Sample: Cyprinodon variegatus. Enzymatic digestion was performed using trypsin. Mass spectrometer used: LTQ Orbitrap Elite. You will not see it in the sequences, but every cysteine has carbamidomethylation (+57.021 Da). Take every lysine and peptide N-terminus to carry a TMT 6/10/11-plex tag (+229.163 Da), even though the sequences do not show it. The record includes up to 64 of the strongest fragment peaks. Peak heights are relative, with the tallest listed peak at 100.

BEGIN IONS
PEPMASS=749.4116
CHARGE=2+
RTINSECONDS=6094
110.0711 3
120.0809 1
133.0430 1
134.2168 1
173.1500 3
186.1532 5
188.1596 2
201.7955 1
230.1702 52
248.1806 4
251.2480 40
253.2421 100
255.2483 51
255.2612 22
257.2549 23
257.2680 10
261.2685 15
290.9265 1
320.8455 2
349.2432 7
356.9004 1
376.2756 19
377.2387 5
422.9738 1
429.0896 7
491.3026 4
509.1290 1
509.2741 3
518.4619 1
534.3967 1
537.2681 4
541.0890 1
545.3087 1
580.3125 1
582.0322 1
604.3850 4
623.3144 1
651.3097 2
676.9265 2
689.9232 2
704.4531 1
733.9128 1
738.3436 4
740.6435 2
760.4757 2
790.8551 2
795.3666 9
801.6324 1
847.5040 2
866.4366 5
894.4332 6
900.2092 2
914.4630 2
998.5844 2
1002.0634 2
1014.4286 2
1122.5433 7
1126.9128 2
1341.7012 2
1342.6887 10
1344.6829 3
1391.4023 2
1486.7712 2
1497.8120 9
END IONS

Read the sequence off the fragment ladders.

The precursor has m/z 749.4116 and charge 2+, which gives a neutral mass of 1496.809 Da.

y series, C-terminal residue first, counted from water plus a proton (19.018):
y1 376.2756: +357.2578 = K(+229.16)
y2 491.3026: +115.0270 = D
y3 604.3850: +113.0824 = L/I
y ion 760.4757: +156.0907 = possibly R, or G + V (order not shown)
y ion 847.5040: +87.0283 = S
Remaining mass between the last y ion and MH+: 650.31 = a stretch that the mass alone does not identify

b ions, from the N-terminus, starting at a proton (1.007):
b1 377.2387: +376.2314 = F with the terminal +229.16
b2 537.2681: +160.0294 = C(+57.02)
b3 651.3097: +114.0416 = N
b4 738.3436: +87.0339 = S
b5 795.3666: +57.0230 = G
b6 894.4332: +99.0666 = V
b8 1122.5433: +228.1101 = possibly D + L/I, or E + V, or M + P (order not shown)
Step from the final b ion to the whole peptide (MH+ - H2O): 357.26 = K(+229.16)

The matching sequence is FCNSGVLDK, which has a calculated mass of 1496.806 Da. The masses do not tell L from I, so that choice is not read from the ladders.

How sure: confident
Peaks accounted for: 230.1702 (whole tag), 376.2756 (y1), 1497.8120 (precursor), 795.3666 (b5), 1122.5433 (b8), 349.2432 (a1), 894.4332 (b6), 866.4366 (a6), 377.2387 (b1), 738.3436 (b4), 537.2681 (b2), 491.3026 (y2), 604.3850 (y3), 509.2741 (a2), 651.3097 (b3), 760.4757 (y5), 847.5040 (y6), 623.3144 (a3), 133.0430 (C(cam) immonium), 120.0809 (F immonium)